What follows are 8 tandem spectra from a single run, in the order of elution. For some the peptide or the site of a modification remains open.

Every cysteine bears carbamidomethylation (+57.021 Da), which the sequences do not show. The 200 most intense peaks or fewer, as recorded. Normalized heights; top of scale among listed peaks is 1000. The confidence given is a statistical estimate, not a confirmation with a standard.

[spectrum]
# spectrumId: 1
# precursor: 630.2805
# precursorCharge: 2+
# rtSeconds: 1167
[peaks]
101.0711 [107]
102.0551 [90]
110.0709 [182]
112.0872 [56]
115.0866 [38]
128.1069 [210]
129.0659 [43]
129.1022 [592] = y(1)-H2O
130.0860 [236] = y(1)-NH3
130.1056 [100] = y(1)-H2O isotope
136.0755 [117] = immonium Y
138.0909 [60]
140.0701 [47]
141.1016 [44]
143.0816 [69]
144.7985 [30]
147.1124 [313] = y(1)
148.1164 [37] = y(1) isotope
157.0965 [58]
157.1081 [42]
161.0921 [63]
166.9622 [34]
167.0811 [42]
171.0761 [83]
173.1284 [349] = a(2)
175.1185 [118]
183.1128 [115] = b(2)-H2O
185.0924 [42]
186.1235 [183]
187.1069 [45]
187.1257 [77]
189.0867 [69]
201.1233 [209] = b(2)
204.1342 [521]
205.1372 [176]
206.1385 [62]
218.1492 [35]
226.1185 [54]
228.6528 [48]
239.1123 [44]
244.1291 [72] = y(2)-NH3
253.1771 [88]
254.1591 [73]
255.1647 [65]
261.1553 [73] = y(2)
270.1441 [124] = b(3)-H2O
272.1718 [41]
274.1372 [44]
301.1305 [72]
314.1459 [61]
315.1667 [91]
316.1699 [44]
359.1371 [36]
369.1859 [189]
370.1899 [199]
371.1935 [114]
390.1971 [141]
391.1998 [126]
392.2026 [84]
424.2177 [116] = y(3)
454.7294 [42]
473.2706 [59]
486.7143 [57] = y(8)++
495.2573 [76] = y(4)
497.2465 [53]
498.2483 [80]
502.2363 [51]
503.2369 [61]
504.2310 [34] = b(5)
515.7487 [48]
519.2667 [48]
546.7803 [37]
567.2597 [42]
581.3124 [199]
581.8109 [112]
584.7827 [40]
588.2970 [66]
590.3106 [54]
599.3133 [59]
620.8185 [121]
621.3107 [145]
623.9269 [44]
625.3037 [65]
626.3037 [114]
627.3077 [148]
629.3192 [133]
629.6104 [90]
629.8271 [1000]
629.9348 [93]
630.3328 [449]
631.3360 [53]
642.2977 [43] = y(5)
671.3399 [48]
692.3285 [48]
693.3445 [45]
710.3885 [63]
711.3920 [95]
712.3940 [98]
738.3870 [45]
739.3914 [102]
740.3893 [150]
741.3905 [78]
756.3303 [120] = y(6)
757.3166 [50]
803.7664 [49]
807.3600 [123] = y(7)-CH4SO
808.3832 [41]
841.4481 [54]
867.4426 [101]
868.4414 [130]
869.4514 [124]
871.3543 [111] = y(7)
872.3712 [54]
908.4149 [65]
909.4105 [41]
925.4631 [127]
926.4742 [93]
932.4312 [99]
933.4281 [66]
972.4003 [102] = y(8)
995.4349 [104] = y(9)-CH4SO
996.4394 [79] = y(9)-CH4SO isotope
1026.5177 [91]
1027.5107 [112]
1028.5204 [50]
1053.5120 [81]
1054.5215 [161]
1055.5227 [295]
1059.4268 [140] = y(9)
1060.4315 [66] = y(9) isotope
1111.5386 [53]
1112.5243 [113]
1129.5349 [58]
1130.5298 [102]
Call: VTSTN(deam)NM(ox)AYNK
Chance of being right: 0.50
Other contenders: VTSTNN(deam)M(ox)AYNK (prob. 0.45)
These differ only in where the modification sits.
Observed mass: 1258.546 Da

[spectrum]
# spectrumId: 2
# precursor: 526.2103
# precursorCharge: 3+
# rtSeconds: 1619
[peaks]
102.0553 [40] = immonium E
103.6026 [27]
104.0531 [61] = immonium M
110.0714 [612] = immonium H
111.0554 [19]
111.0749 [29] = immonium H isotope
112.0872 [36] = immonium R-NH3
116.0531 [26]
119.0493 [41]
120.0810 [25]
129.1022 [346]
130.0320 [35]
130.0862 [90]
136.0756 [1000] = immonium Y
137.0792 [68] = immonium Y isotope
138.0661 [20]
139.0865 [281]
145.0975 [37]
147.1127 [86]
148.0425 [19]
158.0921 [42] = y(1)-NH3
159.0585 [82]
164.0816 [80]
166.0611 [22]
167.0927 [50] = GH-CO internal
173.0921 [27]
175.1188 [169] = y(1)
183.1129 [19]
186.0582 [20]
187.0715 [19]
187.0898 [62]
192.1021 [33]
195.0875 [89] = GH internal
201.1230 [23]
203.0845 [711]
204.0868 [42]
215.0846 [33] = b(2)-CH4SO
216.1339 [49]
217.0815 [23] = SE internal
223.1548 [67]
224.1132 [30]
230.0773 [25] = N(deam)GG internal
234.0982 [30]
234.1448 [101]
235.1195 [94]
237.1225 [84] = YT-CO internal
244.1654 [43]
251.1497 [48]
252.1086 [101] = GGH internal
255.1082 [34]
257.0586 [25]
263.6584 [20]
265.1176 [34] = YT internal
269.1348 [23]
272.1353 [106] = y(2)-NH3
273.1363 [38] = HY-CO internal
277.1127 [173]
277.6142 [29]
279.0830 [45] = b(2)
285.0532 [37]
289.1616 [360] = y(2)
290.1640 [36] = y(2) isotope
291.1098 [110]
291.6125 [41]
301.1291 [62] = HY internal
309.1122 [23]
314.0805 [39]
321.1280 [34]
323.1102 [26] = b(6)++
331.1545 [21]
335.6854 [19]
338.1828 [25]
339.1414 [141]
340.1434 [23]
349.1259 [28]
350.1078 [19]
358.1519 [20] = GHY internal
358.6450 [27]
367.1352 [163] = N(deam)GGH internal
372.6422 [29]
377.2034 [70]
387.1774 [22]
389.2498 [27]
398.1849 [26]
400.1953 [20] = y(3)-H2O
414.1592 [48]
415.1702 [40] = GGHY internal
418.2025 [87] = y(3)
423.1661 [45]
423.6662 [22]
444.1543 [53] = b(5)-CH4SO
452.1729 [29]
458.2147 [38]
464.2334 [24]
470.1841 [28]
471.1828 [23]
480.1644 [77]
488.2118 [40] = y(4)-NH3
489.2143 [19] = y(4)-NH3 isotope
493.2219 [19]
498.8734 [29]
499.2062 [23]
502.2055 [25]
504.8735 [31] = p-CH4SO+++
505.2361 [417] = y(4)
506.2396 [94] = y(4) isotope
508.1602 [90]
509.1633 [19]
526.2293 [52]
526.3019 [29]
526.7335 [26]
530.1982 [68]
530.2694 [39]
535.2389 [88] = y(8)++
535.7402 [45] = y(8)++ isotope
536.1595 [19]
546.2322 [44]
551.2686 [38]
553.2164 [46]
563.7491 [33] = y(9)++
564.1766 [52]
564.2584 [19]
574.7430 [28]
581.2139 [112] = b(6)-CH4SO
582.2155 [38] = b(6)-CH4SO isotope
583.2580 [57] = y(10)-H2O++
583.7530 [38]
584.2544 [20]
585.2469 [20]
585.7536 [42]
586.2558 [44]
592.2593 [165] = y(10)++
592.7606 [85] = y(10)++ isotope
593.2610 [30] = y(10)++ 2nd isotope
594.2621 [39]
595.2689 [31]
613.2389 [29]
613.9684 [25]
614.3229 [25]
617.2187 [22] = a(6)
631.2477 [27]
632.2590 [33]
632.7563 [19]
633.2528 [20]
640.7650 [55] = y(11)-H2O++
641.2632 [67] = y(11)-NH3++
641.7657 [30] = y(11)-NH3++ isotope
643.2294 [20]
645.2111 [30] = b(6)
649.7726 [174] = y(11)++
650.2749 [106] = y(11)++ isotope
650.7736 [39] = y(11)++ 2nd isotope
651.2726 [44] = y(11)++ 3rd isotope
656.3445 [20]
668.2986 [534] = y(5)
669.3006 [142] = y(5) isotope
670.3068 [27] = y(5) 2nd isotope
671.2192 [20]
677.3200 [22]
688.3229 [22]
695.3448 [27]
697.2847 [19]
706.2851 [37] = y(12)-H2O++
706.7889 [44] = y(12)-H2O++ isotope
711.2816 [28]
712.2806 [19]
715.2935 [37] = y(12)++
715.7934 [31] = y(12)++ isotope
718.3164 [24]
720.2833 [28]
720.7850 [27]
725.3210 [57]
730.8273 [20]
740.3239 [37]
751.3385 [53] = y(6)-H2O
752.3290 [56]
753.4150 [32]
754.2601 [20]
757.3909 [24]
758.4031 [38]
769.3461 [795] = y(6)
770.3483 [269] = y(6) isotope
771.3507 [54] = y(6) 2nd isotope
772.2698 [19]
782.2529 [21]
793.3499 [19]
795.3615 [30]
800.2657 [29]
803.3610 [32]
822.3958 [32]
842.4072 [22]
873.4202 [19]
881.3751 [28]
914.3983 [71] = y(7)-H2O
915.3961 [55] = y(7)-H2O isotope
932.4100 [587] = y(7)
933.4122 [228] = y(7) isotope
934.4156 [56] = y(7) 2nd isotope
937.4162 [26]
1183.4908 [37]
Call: M(ox)MN(deam)GGHYTYSENR
Chance of being right: 0.90
Other contenders: MM(ox)N(deam)GGHYTYSENR (prob. 0.05)
These differ only in where the modification sits.
Modifications: oxidation on M1 and deamidation on N3; Elemental formula: C64H93N19O24S2; Calculated mass: 1575.6082 Da; Observed mass: 1575.609 Da

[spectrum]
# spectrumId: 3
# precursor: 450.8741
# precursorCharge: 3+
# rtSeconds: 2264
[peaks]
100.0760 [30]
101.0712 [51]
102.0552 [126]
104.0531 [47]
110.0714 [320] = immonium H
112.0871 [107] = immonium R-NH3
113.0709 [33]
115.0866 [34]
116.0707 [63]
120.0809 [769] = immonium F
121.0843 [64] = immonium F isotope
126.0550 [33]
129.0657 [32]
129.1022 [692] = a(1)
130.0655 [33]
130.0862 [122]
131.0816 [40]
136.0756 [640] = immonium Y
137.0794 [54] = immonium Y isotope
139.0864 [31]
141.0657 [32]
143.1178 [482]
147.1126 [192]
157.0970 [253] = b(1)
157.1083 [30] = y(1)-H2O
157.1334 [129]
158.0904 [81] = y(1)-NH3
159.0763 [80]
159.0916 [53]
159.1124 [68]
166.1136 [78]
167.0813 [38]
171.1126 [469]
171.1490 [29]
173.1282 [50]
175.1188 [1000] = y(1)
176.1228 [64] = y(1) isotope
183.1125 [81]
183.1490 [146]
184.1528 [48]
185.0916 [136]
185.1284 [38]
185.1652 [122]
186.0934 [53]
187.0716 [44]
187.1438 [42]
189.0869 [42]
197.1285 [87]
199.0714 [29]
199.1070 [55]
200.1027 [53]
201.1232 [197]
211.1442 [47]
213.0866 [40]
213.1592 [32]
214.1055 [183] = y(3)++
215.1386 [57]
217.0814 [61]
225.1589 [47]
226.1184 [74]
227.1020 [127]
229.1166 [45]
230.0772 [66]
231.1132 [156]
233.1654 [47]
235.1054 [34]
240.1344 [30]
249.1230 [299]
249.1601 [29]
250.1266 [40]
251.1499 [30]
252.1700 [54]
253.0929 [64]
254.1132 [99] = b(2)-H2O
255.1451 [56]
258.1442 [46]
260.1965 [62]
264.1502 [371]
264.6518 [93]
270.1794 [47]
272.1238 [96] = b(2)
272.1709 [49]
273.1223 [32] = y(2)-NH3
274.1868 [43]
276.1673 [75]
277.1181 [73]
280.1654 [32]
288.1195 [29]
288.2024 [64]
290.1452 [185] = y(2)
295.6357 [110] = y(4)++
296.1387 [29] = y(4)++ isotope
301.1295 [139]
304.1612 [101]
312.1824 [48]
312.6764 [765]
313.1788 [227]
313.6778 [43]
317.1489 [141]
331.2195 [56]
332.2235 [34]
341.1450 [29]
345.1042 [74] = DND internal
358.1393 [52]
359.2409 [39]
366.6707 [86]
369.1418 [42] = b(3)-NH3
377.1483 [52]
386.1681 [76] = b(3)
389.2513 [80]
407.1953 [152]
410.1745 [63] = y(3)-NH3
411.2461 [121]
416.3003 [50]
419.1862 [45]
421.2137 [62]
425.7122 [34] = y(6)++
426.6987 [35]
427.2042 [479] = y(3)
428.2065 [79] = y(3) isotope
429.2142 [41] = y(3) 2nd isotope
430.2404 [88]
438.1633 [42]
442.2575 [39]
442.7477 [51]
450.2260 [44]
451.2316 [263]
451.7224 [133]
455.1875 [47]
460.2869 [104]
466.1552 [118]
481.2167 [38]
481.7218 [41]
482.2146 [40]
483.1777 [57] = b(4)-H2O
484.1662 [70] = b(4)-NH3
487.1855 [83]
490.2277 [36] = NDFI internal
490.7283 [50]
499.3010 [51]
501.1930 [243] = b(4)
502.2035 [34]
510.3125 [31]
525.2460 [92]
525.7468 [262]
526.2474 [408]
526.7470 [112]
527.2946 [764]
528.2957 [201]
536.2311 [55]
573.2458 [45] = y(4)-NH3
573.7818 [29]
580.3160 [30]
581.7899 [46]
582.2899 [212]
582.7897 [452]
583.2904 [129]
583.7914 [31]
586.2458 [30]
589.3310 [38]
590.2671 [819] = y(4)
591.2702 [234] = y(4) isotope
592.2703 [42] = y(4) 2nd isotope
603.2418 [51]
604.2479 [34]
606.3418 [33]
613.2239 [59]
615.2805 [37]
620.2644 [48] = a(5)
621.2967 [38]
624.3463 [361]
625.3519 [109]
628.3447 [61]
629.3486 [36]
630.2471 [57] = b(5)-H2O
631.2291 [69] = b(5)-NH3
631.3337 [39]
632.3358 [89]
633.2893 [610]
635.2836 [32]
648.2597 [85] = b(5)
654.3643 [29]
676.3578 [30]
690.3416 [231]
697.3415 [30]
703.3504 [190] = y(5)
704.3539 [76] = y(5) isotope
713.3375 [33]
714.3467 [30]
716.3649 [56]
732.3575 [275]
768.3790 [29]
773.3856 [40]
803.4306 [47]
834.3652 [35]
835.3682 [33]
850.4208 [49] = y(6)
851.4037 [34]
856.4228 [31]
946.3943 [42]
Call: (fo)-KDNDFIYHDR
Chance of being right: 0.80
Other contenders: something unlisted (prob. 0.20)
Observed mass: 1349.600 Da

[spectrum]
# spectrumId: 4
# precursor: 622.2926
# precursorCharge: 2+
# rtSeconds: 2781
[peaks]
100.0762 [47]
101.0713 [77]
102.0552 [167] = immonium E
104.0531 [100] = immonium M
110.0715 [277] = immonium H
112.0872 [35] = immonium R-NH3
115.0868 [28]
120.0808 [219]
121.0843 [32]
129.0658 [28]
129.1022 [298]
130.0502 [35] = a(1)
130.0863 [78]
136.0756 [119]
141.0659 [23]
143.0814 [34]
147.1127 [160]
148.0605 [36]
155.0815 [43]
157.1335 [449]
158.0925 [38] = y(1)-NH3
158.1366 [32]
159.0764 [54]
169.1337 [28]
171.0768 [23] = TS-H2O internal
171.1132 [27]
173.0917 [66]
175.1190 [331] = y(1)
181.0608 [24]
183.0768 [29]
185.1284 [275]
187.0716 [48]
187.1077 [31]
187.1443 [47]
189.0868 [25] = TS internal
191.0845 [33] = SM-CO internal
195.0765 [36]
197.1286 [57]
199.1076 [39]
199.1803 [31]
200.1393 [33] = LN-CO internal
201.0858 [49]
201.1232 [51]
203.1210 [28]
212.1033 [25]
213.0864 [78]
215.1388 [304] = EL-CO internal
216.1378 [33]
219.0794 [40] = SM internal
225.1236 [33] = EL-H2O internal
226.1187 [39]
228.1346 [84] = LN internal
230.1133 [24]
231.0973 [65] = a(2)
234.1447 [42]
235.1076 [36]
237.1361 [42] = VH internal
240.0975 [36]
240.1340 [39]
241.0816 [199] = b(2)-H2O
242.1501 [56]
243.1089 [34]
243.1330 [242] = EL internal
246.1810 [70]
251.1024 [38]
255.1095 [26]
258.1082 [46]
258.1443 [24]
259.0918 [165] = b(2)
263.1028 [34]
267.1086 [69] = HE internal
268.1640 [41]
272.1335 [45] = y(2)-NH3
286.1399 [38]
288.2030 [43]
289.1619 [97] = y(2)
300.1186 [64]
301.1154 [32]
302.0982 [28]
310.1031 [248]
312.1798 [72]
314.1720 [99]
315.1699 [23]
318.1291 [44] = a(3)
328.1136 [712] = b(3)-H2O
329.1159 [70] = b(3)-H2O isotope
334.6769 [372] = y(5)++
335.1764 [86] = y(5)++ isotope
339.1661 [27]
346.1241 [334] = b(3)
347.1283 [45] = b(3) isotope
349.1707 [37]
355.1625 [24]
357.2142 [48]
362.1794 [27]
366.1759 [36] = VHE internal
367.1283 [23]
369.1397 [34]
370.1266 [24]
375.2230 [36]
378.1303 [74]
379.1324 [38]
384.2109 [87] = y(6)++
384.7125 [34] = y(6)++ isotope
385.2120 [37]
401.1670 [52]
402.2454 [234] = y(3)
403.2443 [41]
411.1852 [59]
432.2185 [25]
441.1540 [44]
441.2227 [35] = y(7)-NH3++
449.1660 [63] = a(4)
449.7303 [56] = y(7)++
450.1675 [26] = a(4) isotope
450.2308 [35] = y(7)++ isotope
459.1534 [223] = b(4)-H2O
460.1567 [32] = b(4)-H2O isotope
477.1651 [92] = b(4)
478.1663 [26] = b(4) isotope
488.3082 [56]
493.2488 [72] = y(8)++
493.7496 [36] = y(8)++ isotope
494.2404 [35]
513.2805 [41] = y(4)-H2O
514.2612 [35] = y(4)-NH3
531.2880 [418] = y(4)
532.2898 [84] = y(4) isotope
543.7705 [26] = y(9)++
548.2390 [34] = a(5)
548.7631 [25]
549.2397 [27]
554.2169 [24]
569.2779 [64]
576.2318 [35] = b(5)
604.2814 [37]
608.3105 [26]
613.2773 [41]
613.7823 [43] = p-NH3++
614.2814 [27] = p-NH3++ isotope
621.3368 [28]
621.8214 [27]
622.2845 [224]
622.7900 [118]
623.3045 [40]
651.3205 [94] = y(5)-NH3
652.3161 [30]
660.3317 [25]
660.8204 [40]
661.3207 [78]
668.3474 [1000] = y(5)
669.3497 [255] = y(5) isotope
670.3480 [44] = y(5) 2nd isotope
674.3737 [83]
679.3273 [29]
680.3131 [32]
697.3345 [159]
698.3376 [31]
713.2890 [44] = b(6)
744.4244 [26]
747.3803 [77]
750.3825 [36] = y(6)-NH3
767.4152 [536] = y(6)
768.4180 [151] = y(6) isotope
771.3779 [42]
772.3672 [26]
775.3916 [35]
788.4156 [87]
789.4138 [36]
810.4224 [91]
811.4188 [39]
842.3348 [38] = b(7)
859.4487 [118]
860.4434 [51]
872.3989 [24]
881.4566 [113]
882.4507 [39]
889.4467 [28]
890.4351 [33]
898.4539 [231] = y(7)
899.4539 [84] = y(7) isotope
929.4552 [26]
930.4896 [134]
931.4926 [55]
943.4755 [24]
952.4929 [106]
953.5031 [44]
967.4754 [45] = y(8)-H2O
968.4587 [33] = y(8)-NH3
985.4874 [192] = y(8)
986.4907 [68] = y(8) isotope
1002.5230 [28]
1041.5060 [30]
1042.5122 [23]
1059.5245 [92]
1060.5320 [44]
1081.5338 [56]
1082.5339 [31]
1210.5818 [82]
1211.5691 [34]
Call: (fo)-ETSMVHELNR
Chance of being right: 0.90
Modifications: formylation on the N-terminus; Elemental formula: C50H82N16O19S; Calculated mass: 1242.5663 Da; Observed mass: 1242.571 Da

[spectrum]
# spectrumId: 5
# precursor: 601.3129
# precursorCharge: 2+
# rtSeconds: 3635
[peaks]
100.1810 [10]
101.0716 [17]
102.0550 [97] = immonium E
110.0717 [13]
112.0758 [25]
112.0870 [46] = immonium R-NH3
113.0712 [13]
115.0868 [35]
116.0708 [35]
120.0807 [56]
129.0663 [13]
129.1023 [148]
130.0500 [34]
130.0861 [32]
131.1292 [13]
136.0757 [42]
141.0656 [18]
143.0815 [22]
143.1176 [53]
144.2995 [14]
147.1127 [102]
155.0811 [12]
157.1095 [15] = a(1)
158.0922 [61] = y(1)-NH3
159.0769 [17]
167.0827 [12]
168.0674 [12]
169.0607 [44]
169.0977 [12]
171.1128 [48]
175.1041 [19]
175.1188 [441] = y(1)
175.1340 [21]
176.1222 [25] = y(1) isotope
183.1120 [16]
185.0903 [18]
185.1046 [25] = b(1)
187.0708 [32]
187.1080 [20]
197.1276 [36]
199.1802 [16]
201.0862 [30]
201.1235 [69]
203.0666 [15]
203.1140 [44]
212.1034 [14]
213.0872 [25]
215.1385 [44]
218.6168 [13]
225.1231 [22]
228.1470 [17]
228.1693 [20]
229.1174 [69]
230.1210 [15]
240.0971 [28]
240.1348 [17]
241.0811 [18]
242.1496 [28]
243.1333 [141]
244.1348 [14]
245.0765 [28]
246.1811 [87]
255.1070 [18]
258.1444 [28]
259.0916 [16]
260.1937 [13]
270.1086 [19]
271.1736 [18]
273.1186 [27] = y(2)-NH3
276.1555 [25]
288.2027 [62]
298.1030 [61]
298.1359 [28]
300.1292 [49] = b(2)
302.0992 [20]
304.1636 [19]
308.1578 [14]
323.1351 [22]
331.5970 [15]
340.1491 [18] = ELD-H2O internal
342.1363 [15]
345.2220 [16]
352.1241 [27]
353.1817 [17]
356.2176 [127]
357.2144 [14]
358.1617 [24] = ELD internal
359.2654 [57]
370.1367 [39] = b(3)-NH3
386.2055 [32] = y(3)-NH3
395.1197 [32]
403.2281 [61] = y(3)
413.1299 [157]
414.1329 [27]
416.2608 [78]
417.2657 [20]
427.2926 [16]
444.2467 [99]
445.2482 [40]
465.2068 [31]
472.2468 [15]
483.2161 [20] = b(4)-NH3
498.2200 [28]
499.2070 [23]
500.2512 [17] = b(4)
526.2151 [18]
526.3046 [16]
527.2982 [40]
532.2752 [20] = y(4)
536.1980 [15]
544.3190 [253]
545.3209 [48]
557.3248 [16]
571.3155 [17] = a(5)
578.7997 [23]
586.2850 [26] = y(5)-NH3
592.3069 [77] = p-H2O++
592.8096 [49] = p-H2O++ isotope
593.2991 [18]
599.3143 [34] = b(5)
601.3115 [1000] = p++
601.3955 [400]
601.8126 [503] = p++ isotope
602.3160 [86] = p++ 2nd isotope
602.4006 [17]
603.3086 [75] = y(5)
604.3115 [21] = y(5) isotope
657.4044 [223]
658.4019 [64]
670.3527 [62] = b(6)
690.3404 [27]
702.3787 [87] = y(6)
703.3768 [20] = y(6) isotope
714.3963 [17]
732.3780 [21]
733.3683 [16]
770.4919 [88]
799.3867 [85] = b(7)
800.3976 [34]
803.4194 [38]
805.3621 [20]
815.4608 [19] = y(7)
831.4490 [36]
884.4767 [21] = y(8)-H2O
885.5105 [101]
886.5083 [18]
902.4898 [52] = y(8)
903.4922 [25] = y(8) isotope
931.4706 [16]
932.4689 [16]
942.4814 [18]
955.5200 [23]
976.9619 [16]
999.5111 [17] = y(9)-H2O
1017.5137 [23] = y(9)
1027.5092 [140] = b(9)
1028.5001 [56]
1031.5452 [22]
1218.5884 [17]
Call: (fo)-RDSIVAELDR
Chance of being right: 0.90
Modifications: formylation on the N-terminus; Elemental formula: C49H84N16O19; Calculated mass: 1200.6099 Da; Observed mass: 1200.611 Da

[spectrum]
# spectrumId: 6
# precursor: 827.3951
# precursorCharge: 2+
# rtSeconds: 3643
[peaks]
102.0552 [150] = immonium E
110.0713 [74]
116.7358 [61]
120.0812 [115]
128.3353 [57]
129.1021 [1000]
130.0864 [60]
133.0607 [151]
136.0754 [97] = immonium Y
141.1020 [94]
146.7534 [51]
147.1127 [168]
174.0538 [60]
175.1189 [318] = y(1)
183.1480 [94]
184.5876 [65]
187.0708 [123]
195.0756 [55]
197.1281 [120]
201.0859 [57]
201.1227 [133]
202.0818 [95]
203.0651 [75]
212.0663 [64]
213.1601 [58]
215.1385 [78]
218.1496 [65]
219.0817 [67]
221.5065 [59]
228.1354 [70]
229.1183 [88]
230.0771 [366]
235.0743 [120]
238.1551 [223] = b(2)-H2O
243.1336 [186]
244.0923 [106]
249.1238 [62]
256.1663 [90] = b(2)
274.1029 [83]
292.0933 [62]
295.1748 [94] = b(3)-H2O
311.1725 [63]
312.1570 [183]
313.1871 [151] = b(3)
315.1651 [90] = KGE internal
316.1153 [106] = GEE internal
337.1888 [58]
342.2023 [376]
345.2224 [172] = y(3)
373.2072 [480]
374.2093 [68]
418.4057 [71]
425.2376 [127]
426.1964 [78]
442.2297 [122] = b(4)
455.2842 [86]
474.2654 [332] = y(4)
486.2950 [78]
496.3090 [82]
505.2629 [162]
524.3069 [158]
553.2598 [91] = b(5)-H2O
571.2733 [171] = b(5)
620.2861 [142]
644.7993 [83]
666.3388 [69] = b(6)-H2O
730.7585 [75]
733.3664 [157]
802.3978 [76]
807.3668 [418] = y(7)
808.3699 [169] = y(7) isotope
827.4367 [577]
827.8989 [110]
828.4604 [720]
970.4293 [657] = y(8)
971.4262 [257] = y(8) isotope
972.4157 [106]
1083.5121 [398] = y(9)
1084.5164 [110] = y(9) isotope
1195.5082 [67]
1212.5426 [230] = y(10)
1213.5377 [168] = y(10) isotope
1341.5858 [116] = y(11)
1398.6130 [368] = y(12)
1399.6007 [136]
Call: (fo)-VKGEEIYSMDEGIR
Chance of being right: 0.80
Other contenders: VK(fo)GEEIYSMDEGIR (prob. 0.05)
These differ only in where the modification sits.
Observed mass: 1652.776 Da

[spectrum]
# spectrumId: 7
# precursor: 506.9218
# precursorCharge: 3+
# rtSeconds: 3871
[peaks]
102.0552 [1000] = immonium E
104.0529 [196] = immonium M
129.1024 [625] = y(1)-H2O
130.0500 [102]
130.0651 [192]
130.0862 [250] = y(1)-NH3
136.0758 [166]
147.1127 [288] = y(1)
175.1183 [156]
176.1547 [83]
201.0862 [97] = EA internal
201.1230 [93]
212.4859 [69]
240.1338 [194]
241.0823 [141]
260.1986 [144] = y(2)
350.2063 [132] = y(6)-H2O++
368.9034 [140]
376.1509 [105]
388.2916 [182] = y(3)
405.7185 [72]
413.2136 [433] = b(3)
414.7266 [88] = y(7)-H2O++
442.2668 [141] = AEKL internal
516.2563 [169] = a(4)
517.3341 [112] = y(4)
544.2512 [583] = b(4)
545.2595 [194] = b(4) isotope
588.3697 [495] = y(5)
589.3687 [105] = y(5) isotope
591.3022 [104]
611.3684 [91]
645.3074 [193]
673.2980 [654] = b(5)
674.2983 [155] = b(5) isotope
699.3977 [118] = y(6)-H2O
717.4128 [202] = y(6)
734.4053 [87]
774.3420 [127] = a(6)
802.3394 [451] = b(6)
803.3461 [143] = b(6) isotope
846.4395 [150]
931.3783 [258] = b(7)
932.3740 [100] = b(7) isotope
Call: (fo)-VREMEEEAEKLK
Chance of being right: 0.90
Modifications: formylation on the N-terminus; Elemental formula: C63H107N17O24S; Calculated mass: 1517.7396 Da; Observed mass: 1517.744 Da

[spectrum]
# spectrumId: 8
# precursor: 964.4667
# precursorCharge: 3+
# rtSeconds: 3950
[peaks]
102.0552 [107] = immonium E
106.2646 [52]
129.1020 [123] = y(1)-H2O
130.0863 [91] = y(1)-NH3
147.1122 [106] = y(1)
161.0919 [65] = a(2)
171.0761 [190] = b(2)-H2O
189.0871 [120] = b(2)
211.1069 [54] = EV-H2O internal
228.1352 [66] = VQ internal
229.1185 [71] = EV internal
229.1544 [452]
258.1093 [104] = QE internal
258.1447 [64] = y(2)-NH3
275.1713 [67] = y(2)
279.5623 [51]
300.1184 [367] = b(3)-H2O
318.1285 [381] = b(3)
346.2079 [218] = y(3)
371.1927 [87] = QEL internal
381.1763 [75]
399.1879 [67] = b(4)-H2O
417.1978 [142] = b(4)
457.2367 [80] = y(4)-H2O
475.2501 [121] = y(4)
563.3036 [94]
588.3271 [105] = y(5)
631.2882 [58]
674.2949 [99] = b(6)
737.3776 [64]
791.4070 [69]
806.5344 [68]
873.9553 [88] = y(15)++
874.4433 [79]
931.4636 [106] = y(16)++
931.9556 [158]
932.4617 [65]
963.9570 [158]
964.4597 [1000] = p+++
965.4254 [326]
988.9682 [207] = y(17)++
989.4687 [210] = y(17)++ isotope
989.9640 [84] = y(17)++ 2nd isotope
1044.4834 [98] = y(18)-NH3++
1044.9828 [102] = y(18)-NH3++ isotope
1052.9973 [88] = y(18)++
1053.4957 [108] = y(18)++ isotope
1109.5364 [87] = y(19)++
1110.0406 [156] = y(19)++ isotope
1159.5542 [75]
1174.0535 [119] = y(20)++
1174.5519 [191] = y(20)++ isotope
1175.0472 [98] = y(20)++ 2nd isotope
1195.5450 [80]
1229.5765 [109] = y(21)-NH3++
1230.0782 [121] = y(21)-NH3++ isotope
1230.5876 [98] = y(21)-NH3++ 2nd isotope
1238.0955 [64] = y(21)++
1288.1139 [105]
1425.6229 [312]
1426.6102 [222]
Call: TSEVQELQN(deam)DLDRETSSLQELEAQK
Chance of being right: 0.85
Other contenders: TSEVQELQNDLDRETSSLQ(deam)ELEAQK (prob. 0.10)
These differ only in where the modification sits.
Modifications: deamidation on N9; Elemental formula: C118H195N33O51; Calculated mass: 2890.3680 Da; Observed mass: 2890.378 Da

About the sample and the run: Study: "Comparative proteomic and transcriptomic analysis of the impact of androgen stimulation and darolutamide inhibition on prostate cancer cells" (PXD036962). The biological source of the sample is Homo sapiens. Experimental condition: strain: VCaP; material: prostate cancer cell line. Enzyme: trypsin. Peptides were fragmented with HCD and the spectra were recorded on Q Exactive Plus.